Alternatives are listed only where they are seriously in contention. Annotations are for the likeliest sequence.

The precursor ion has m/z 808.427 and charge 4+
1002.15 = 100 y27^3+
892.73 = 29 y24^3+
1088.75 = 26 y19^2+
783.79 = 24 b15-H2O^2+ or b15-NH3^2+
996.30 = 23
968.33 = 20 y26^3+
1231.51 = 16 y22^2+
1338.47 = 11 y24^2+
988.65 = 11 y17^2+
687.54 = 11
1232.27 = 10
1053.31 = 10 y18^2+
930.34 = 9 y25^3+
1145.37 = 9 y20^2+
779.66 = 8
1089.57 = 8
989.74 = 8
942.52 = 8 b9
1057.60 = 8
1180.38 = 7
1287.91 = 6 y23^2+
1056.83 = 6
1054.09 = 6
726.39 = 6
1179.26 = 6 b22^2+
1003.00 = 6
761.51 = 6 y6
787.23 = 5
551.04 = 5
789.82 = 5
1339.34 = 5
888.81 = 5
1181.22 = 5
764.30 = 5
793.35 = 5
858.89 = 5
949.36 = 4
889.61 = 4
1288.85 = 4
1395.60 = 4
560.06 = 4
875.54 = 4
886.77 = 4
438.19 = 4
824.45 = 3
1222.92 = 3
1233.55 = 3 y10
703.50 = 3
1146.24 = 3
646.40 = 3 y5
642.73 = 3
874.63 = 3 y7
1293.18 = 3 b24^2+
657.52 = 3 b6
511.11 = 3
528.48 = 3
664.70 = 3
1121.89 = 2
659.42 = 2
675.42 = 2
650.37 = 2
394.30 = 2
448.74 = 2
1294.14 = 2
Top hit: VKTNLTLTAIAEAEKIEATDEDIDKELEK, probability 0.99
Calculated monoisotopic mass: 3229.6817 Da
Matched intensity: 58%
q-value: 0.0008
Protein: Trigger factor (tig, A6QHK9)
Species: Staphylococcus aureus
Precursor neutral mass: 3229.679 Da

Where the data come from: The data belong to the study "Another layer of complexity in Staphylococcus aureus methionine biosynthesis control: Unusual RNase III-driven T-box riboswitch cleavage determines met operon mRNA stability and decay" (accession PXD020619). Species: Staphylococcus aureus subsp. aureus str. Newman. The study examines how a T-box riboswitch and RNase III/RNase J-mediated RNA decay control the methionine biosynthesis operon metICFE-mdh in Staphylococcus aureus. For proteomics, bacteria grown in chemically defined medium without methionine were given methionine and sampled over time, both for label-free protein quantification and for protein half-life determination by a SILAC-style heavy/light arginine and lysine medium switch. Recorded for this sample: strain: Newman; material: cells; medium: chemically defined medium without methionine; treatment: methionine addition after methionine deprivation; dose: 10 mM methionine. Proteins were subjected to digestion with trypsin. Fragment m/z values are accurate only to about 0.5.